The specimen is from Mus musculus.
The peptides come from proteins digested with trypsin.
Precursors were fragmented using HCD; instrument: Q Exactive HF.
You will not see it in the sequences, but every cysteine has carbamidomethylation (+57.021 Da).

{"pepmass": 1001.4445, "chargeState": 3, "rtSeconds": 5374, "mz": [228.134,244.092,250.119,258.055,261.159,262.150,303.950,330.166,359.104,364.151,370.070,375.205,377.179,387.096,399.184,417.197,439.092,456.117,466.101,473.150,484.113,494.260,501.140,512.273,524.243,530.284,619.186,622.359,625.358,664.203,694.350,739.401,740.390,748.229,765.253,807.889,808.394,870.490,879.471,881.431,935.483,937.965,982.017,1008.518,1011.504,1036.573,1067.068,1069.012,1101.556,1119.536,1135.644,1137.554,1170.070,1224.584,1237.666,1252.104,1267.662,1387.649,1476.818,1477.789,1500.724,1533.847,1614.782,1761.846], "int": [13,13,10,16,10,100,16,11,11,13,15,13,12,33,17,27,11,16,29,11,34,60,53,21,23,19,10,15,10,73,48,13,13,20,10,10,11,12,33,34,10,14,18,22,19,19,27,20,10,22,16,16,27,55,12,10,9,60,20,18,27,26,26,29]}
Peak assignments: 262.150 y2 | 377.179 y3 | 524.243 y4 | 694.350 y6 | 879.471 y8 | 1008.518 y9 | 1137.554 y10 | 1224.584 y11 | 1387.649 y12 | 1500.724 y13 | 1614.782 y14 | 807.889 y14 2+ | 1761.846 y15 | 881.431 y15 2+ | 937.965 y16 2+ | 1011.504 y17 2+ | 1069.012 y18 2+ | 1119.536 y19 2+ | 1170.070 y20 2+ | 258.055 b2 | 387.096 b3 | 501.140 b4 | 664.203 b5 | 765.253 b6 | 370.070 b3-NH3 | 484.113 b4-NH3 | 748.229 b6-NH3 | 359.104 a3 | 228.134 int(NL) | 244.092 int(EN) | 261.159 int(FI) | 364.151 int(TDF) | 375.205 int(IFN) | 808.394 y14 2+ M+1
Proposed peptide: CN(-17.03)ENYTTDFIFNLYSEEGKGIFDSR 75% / anything else 25%
Observed mass: 3001.312 Da